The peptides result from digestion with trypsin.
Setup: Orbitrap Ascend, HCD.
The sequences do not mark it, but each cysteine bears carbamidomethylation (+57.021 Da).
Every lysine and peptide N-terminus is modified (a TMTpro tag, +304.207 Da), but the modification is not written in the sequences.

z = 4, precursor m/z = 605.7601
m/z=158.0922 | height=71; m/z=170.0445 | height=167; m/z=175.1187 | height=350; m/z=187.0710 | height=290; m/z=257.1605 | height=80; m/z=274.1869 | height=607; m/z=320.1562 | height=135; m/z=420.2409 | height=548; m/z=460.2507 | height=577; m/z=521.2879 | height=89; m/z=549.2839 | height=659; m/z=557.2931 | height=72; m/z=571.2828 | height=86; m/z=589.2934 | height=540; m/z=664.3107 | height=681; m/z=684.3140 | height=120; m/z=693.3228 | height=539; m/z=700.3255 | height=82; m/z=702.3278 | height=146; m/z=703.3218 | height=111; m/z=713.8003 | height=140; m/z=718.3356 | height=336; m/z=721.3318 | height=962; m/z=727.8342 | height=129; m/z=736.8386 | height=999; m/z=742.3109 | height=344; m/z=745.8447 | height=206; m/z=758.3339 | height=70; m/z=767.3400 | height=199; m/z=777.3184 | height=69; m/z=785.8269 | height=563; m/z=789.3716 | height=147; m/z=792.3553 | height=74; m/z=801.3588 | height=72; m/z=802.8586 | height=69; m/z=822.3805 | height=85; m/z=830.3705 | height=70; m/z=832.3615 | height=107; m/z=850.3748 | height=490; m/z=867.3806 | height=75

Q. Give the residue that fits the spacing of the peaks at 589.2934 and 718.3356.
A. The interval measures 129.0422 and matches glutamate (E), residue mass 129.0426.

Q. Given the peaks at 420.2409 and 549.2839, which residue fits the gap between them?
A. The gap equals 129.0430 and corresponds to glutamate (E), which has a residue mass of 129.0426.

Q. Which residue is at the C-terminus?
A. Arginine, R.

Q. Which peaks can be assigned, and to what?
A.
* 175.12 = y(1)
* 274.19 = y(2)
* 460.25 = y(4)
* 589.29 = y(5)
* 718.34 = y(6)
* 789.37 = y(7)
* 713.80 = y(12)^2
* 742.31 = y(13)^2
* 785.83 = y(14)^2
* 420.24 = b(1)
* 549.28 = b(2)
* 664.31 = b(3)
* 721.33 = b(4)
* 850.37 = b(5)
* 158.09 = y(1)-NH3
* 257.16 = y(2)-NH3
* 571.28 = y(5)-H2O
* 700.33 = y(6)-H2O
* 693.32 = y(13)-H3PO4^2
* 736.84 = y(14)-H3PO4^2
* 777.32 = y(14)-NH3^2
* 801.36 = y(15)-H3PO4^2
* 703.32 = b(4)-H2O
* 832.36 = b(5)-H2O
* 767.34 = b(12)-H3PO4^2
* 802.86 = b(13)-H3PO4^2
* 867.38 = b(14)-H3PO4^2
* 521.29 = a(2)
* 822.38 = a(5)
* 187.07 = GE internal

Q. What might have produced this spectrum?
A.
#1 DEDGESGGQRS(+79.97)EAEEGEVR, probability 99%